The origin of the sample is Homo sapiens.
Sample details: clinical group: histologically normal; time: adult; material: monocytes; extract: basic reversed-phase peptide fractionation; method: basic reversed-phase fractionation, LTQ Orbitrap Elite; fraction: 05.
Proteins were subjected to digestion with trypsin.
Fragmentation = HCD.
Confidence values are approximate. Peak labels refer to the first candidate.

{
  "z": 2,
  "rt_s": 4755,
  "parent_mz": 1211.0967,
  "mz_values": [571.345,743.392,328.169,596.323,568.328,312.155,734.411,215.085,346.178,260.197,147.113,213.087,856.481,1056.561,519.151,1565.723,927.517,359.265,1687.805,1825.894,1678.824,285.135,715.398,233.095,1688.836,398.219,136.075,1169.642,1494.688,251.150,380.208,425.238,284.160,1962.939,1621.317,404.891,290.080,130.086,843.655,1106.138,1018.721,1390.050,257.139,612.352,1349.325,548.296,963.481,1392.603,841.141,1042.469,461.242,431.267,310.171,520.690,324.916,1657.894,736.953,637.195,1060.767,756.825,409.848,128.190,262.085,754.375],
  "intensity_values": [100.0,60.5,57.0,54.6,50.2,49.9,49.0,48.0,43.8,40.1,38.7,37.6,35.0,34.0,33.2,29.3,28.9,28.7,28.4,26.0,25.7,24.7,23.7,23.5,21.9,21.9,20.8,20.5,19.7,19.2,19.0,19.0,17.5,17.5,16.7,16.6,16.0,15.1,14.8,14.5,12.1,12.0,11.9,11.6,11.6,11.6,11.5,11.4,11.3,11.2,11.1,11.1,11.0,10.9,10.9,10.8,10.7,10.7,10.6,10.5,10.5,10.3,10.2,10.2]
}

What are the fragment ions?
mz,ion
147.113,y1
260.197,y2
359.265,y3
571.345,y5
734.411,y6
963.481,y8
1494.688,y12
1565.723,y13
1678.824,y14
1825.894,y15
1962.939,y16
233.095,b2
346.178,b3
596.323,b5
743.392,b6
856.481,b7
927.517,b8
1056.561,b9
1169.642,b10
1687.805,b14
130.086,y1-NH3
215.085,b2-H2O
328.169,b3-H2O
568.328,a5
715.398,a6
213.087,int. PD
251.150,int. LH
257.139,int. HF-CO
262.085,int. C[+57.0215]E-CO
285.135,int. HF
290.080,int. C[+57.0215]E
312.155,int. PDV
398.219,int. LHF
425.238,int. PDVL
461.242,int. FLAE
519.151,int. C[+57.0215]END
136.075,imm Y

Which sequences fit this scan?
MTLLHFLAELC[+57.0215]ENDYPDVLK
Match confidence: 99%

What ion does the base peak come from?
m/z 571.345 corresponds to y5, i.e. the last 5 residues (PDVLK), charge 1+.